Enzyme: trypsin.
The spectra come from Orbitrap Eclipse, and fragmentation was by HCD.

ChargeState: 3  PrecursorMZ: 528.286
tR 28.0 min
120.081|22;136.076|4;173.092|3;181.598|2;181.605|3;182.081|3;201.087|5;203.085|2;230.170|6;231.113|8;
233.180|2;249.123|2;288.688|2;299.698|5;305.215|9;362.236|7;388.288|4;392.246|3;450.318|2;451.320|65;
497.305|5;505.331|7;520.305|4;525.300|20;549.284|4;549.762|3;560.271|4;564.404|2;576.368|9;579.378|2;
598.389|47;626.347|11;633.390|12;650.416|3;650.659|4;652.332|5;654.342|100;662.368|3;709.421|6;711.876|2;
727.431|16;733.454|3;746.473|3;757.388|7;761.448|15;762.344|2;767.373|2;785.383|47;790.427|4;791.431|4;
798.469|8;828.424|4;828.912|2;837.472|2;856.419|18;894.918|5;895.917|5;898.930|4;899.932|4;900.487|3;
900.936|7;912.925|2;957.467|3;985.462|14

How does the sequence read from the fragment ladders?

The precursor at m/z 528.286, charge 3+, has a neutral mass of 1581.836 Da.

y ions, from the C-terminus, starting at water plus a proton (19.018):
y1 451.320: +432.302 = K(+304.21)
y2 598.389: +147.069 = F
y3 727.431: +129.042 = E
y4 798.469: +71.038 = A
Mass difference, last y ion to MH+: 784.37 = a stretch that the mass alone does not identify

Beginning at a proton (1.007), read the b ions from the N-terminus:
b1 362.236: +361.229 = G with the terminal +304.21
b2 525.300: +163.064 = Y
b3 654.342: +129.042 = E
b4 785.383: +131.041 = M
b5 856.419: +71.036 = A
b6 985.462: +129.043 = E
The whole peptide (MH+ - H2O) lies 579.37 above the last b ion, matching a gap, perhaps F + K(+304.21)

Answer: the peptide is [TMTpro]-GYEMAEFK[TMTpro], with calculated mass 1581.836 Da.

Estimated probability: 99%
Interpreted peaks: 451.320: y1 | 598.389: y2 | 299.698: y2^2 | 727.431: y3 | 798.469: y4 | 362.236: b1 | 525.300: b2 | 654.342: b3 | 785.383: b4 | 856.419: b5 | 985.462: b6 | 709.421: y3-H2O | 767.373: b4-H2O | 497.305: a2 | 626.347: a3 | 757.388: a4 | 828.424: a5 | 957.467: a6 | 173.092: int(AE-CO) | 201.087: int(AE) | 203.085: int(MA) | 120.081: Imm-F | 136.076: Imm-Y | 305.215: cleaved tag